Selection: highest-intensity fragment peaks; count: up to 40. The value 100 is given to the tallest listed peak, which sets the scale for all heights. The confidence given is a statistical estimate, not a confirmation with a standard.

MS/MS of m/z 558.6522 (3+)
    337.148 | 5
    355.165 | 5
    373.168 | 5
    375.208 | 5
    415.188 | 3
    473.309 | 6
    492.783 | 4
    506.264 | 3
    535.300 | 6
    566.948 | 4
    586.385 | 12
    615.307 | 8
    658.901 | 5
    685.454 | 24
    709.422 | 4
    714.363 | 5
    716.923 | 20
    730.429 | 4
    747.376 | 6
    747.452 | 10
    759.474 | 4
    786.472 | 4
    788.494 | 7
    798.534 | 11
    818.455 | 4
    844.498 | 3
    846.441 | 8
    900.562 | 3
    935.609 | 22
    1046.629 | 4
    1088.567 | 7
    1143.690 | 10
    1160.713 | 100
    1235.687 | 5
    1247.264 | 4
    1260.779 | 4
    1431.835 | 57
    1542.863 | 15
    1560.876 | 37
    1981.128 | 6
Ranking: {"IEDGVPQHLVLVLGGK": 0.99}
Calculated monoisotopic mass: 1672.9512 Da
Precursor error: -9.8 ppm
Bond coverage: 10 of 15
Source protein: Collagen alpha-3(VI) chain (COL6A3, P12111)
Residues: 1536-1551
Taxon: Homo sapiens
Measured neutral mass: 1672.935 Da
Explained peaks: 415.19 [b4], 473.31 [y5], 586.39 [y6], 658.90 [y13(2+)], 685.45 [y7], 798.53 [y8], 935.61 [y9], 1046.63 [y10-17], 1088.57 [b10], 1143.69 [y11-17], 1160.71 [y11], 1431.84 [y14], 1542.86 [y15-18], 1560.88 [y15]

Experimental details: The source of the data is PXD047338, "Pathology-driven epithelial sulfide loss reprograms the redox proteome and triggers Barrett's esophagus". Sampled organism(s): Homo sapiens. Experimental condition: material: esophageal biopsy. The peptides result from digestion with trypsin. The experiment used timsTOF Pro 2 as its mass spectrometer.